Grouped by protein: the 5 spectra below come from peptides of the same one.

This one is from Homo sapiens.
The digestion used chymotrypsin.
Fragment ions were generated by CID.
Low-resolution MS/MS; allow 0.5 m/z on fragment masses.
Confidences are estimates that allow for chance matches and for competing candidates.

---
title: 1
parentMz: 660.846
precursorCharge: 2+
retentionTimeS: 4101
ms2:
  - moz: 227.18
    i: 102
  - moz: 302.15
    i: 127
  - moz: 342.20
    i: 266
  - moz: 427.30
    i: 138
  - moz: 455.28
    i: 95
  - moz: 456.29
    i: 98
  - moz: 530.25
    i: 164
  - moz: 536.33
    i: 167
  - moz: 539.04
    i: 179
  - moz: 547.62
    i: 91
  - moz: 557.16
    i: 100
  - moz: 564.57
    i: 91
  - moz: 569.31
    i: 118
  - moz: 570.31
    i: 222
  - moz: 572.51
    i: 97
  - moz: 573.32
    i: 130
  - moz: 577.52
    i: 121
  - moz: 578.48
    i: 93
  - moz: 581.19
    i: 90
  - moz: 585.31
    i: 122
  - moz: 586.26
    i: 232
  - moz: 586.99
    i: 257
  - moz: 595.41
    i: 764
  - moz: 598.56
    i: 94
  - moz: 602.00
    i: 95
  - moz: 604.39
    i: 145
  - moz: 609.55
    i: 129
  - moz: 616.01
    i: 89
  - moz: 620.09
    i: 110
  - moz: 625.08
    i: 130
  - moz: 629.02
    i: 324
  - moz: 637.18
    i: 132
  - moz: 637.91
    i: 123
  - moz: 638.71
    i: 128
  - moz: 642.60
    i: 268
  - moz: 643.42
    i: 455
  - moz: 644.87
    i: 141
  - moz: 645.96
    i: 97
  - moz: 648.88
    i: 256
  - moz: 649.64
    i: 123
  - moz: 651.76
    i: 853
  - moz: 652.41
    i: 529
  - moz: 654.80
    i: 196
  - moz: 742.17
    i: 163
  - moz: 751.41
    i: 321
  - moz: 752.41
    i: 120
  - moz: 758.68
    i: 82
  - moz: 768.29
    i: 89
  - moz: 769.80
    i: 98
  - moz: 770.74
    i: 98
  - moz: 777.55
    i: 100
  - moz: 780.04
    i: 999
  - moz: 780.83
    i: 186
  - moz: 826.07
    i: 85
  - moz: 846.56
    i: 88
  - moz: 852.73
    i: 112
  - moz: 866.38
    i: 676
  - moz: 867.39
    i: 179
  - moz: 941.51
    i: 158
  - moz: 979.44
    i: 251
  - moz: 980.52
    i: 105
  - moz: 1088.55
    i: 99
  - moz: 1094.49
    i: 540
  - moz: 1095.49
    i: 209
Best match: LLDIDNTRM[Oxidation]TL
Estimated probability: 99%
Labelled peaks:
536.33 → y4
637.18 → y5
751.41 → y6
866.38 → y7
979.44 → y8
1094.49 → y9
604.39 → y10^2+
227.18 → b2
342.20 → b3
455.28 → b4
570.31 → b5
941.51 → b8
1088.55 → b9
427.30 → a4
595.41 → b10^2+ or y10-18^2+
651.76 → parent-18^2+
752.41 → y6 isotope
867.39 → y7 isotope
980.52 → y8 isotope
1095.49 → y9 isotope

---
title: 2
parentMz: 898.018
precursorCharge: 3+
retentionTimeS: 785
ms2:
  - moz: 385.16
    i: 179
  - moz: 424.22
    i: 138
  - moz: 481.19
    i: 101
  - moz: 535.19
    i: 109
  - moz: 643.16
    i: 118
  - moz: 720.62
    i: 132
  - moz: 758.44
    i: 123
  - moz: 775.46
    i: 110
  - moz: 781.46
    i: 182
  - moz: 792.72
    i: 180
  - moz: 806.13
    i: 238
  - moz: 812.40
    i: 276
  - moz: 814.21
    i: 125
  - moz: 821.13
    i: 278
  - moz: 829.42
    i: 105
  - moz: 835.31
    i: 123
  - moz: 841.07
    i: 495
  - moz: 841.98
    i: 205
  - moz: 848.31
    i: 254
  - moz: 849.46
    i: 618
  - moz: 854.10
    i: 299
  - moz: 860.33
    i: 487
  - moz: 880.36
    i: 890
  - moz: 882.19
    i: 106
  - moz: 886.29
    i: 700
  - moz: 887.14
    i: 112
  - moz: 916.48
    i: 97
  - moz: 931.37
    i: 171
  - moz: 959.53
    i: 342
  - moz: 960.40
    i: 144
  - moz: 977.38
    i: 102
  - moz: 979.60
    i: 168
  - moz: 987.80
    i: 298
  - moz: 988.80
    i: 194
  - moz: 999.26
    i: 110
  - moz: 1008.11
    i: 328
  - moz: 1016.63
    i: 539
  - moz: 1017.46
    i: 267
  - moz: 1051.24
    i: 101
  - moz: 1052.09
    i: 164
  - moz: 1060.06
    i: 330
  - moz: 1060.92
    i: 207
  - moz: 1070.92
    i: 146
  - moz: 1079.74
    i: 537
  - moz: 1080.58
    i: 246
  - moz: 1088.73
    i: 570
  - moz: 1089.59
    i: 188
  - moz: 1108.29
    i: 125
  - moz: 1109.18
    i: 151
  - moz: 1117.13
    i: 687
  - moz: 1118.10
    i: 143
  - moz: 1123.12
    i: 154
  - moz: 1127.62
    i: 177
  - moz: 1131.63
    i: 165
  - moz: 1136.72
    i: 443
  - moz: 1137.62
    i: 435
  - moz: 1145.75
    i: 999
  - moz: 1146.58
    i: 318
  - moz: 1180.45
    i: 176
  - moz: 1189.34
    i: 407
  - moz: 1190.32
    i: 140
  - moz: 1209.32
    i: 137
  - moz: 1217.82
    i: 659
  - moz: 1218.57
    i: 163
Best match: GGGSGSGGGSGGGYGGGSGGGHSGGSGGGHSGGSGGN
Estimated probability: 99%
Labelled peaks:
535.19 → y7
1131.63 → y15
821.13 → y22^2+
849.46 → y23^2+
931.37 → y24^2+
959.53 → y25^2+
987.80 → y26^2+
1016.63 → y27^2+
1060.06 → y28^2+
1088.73 → y29^2+
1117.13 → y30^2+
1145.75 → y31^2+
1189.34 → y32^2+
1217.82 → y33^2+
860.33 → y35^3+
775.46 → b12
781.46 → b22^2+
882.19 → b25^2+
1079.74 → b30^2+
1123.12 → b31^2+
385.16 → b6-18
643.16 → b10-18
814.21 → b13-18
977.38 → b14-18
916.48 → b26-18^2+

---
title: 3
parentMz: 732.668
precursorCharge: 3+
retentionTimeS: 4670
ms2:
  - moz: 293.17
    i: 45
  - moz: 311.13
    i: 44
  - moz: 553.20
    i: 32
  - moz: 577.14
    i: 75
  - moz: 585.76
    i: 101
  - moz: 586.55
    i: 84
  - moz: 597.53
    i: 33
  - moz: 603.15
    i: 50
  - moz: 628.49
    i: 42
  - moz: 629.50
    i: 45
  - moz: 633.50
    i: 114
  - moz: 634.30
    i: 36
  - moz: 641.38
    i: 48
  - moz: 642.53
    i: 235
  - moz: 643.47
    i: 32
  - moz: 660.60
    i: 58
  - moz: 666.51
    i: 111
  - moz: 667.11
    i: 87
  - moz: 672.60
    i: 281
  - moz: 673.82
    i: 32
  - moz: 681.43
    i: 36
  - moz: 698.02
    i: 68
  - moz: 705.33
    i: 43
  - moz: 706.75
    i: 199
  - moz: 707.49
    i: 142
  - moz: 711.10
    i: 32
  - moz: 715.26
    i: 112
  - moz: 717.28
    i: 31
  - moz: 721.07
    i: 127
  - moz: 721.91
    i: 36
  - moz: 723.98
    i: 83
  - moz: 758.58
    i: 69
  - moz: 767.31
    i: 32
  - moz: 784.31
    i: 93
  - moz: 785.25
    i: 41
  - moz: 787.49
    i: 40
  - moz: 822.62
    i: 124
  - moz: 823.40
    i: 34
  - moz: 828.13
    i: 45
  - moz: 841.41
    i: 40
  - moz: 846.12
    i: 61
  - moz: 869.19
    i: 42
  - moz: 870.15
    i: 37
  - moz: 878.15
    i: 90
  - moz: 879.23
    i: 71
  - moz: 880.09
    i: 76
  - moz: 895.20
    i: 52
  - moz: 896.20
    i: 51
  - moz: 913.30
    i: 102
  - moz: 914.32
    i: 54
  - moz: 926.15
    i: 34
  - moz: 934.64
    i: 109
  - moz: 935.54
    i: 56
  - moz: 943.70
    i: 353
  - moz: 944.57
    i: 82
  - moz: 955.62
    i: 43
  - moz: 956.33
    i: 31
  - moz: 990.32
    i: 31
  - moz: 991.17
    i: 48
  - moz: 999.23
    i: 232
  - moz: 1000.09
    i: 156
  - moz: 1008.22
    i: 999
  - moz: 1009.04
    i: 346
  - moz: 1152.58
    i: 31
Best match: EAQITDVRQEIECQNQEY
Estimated probability: 99%
Labelled peaks:
553.20 → y4
681.43 → y5
784.31 → y6
913.30 → y7
878.15 → y14^2+
585.76 → b10^2+
642.53 → b11^2+
706.75 → b12^2+
822.62 → b14^2+
943.70 → b16^2+
1008.22 → b17^2+
293.17 → y2-18
1152.58 → b10-18
934.64 → y15^2+ or b16-18^2+
785.25 → y6 isotope
914.32 → y7 isotope

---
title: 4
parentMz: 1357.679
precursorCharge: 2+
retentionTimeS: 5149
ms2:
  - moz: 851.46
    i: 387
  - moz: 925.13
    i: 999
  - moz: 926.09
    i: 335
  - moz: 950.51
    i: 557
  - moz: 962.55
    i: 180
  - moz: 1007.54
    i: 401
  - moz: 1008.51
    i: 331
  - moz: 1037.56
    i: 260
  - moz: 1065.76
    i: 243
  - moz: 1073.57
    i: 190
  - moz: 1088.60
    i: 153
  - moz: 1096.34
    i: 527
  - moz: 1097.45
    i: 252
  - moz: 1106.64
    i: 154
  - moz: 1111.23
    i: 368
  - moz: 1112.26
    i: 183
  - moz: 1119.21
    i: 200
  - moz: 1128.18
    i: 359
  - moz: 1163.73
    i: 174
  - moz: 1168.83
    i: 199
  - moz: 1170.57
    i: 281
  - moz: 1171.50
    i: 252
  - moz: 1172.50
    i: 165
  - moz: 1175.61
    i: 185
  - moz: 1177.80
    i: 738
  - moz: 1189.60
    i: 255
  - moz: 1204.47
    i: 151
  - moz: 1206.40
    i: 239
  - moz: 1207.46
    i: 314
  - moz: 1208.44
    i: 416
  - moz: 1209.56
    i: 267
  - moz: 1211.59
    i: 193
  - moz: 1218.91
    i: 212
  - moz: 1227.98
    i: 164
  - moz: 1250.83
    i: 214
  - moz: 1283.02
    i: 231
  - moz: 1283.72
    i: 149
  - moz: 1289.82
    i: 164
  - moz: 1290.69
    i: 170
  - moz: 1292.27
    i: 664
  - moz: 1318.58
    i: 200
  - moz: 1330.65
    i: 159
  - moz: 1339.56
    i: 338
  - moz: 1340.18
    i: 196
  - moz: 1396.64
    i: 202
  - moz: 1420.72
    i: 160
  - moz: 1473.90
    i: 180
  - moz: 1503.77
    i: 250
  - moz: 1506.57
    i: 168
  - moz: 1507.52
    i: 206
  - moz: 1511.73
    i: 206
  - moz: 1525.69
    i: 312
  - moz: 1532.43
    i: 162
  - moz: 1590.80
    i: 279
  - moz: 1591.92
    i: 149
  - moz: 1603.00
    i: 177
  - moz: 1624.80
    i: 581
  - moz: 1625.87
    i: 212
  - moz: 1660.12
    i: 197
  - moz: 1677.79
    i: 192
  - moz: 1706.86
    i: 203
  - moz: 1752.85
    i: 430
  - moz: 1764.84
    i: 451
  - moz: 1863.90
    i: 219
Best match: ITQIEHEVSSSGQEVQSSAKEVTQL
Estimated probability: 99%
Labelled peaks:
962.55 → y9
1189.60 → y11
1318.58 → y12
1503.77 → y14
1590.80 → y15
1677.79 → y16
1764.84 → y17
1863.90 → y18
1065.76 → y20^2+
1250.83 → y23^2+
851.46 → b7
950.51 → b8
1037.56 → b9
1211.59 → b11
1396.64 → b13
1525.69 → b14
1624.80 → b15
1752.85 → b16
1128.18 → b21^2+
1073.57 → y10-17
1106.64 → b10-18
1177.80 → b22^2+ or y22-18^2+
1292.27 → b24^2+ or y24-18^2+
1591.92 → y15 isotope
1625.87 → b15 isotope

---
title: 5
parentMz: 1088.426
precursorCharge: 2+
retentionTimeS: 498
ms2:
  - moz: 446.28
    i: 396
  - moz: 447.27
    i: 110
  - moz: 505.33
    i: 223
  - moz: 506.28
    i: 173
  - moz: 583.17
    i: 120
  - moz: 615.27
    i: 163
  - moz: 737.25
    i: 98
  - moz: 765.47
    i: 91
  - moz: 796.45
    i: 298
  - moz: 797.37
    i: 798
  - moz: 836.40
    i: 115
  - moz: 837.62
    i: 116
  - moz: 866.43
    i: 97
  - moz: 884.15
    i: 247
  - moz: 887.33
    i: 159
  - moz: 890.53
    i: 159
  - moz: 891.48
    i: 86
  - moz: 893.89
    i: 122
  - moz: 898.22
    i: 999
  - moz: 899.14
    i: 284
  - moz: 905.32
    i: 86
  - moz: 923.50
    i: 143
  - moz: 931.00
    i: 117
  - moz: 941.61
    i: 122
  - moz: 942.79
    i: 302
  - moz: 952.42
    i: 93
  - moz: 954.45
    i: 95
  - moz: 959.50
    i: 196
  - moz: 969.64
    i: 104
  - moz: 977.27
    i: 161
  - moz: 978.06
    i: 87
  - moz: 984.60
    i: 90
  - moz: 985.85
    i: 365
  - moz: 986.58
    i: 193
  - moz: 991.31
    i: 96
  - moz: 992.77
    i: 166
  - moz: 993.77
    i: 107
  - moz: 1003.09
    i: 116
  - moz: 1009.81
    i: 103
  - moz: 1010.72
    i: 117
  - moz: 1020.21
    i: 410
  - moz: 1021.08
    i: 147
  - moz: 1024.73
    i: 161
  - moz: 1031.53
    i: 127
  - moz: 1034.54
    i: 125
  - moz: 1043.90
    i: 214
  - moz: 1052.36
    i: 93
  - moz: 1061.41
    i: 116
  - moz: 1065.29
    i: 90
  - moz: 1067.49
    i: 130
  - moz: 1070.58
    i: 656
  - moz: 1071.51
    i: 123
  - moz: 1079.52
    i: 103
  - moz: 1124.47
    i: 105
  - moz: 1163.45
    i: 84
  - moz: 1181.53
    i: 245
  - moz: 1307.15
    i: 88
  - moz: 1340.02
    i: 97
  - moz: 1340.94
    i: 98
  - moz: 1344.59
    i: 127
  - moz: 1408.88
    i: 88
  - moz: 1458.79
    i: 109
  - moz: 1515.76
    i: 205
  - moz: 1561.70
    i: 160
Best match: GGGSGSGGGSGGGYGGGSGGGHSGGSGGGH
Estimated probability: 99%
Labelled peaks:
615.27 → y8
866.43 → y11
923.50 → y12
1067.49 → y14
1124.47 → y15
1181.53 → y16
1344.59 → y17
1458.79 → y19
1515.76 → y20
931.00 → y25^2+
959.50 → y26^2+
1003.09 → y27^2+
1031.53 → y28^2+
1052.36 → b15
1561.70 → b22
1034.54 → b15-18
1079.52 → parent-18^2+

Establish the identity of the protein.
Keratin, type I cytoskeletal 9 (KRT9, P35527).

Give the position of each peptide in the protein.
LLDIDNTRMTL (226-236), ITQIEHEVSSSGQEVQSSAKEVTQL (349-373), EAQITDVRQEIECQNQEY (420-437), GGGSGSGGGSGGGYGGGSGGGHSGGSGGGH (521-550), GGGSGSGGGSGGGYGGGSGGGHSGGSGGGHSGGSGGN (521-557).

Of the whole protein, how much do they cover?
The peptides include 91 of the 623 residues of the protein (15%).